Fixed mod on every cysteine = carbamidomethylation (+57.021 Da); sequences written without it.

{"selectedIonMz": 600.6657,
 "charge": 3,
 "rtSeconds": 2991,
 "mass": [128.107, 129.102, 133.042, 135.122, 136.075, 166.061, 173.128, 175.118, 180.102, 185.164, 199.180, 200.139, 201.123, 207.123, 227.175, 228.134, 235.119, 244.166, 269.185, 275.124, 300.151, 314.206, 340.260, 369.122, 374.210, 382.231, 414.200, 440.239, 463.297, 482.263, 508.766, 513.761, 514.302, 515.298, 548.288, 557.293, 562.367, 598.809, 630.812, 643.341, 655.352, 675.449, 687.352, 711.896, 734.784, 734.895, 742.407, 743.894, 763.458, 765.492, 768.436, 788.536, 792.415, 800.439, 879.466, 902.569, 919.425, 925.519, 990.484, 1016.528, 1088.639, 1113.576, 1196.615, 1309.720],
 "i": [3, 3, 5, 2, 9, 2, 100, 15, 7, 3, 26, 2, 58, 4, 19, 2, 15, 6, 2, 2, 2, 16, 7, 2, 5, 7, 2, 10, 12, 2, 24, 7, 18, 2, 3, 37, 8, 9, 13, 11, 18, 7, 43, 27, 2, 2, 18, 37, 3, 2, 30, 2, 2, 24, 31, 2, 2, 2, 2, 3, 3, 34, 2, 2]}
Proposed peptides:
  SLIILM[Oxidation]PHHVEPLER - firm, 99%
Elemental formula: C81H134N22O22S
Calculated mass: 1798.9764 Da
Precursor mass error: -0.6 ppm
Share of listed intensity explained: 85%
Bonds covered: 11 of 14
Protein match: Serpin H1 (SERPINH1, P50454)
Position in protein: 266-280
Protein's organism: Homo sapiens
Neutral mass: 1798.975 Da
Order not fixed by the main ion series: S1-L2, P12-E14
Identified fragments:
173.128	a2
175.118	y1
199.180	int LI-CO
201.123	b2
207.123	int PH-CO
227.175	int LI
235.119	int PH
275.124	int HH
314.206	b3
340.260	int LII
374.210	int ILM[Oxidation]
440.239	y7^2
508.766	y8^2
514.302	y4
548.288	y9-H2O^2
557.293	y9^2
598.809	y10-CH4SO^2
630.812	y10^2
643.341	y5
655.352	y11-CH4SO^2
687.352	y11^2
711.896	y12-CH4SO^2
734.895	y12-H2O^2
742.407	y6
743.894	y12^2
768.436	y13-CH4SO^2
800.439	y13^2
879.466	y7
1016.528	y8
1113.576	y9
1196.615	y10-CH4SO

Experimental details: Source organism: Homo sapiens. Recorded for this sample: run type: fraction series; material: primary fibroblasts, quiescent; genotype: mixed 1:1: Atg5 knockout and wild type with vector; method: SILAC 13C6 Arg/Lys heavy (wild type) vs light (Atg5-/-), high-pH fractionation, Q Exactive; silac mix: heavy wild type plus vector, light Atg5-/-; fraction: fraction 6. For these spectra the fragmentation method was HCD.